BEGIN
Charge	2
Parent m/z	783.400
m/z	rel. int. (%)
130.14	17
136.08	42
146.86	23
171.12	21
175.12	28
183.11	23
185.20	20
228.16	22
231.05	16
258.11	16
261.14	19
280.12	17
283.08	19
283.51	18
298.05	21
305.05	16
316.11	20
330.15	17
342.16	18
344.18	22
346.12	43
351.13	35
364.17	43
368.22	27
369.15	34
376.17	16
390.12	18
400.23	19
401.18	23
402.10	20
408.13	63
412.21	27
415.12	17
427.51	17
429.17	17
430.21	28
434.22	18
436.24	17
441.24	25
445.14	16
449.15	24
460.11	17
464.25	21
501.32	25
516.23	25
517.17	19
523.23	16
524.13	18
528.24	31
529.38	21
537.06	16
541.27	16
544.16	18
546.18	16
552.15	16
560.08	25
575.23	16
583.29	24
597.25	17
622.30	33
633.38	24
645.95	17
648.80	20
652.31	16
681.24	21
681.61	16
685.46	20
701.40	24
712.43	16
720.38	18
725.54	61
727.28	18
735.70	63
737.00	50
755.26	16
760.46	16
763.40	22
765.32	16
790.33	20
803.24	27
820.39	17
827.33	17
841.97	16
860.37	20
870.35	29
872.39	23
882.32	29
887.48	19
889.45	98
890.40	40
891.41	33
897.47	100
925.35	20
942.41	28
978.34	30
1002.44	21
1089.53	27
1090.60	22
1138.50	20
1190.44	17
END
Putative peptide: DTM[Oxidation]ISLPGLTIC[Carbamidomethyl]TK [confident]
Monoisotopic mass: 1564.7841 Da
Protein match: Glycogen debranching enzyme, putative (Tery_2589, Q111N8)
Protein positions: 363-376
Order taken from the database: D1-M3, P7-L9, T10-I11, C12-K14
What each peak is:
- y3 +C[Carbamidomethyl]TK, 408.13
- y5 +TI, 622.30
- y8 +PGL, 889.45
- y9 +L, 1002.44
- y10 +S, 1089.53
- b3 +DTM[Oxidation], 364.17
- y3-H2O, 390.12
- y8-NH3, 872.39
- b3-H2O, 346.12
- b5-H2O, 546.18
- a4, 449.15
- y8 13C, 890.40
- y10 13C, 1090.60

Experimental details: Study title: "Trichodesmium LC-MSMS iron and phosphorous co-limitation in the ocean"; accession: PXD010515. Source species: Trichodesmium erythraeum IMS101. Conditions of this sample: strain: IMS101. Digested with trypsin. Acquisition instrument: Orbitrap Fusion. Fragments were measured at unit resolution, so match them within 0.5 m/z.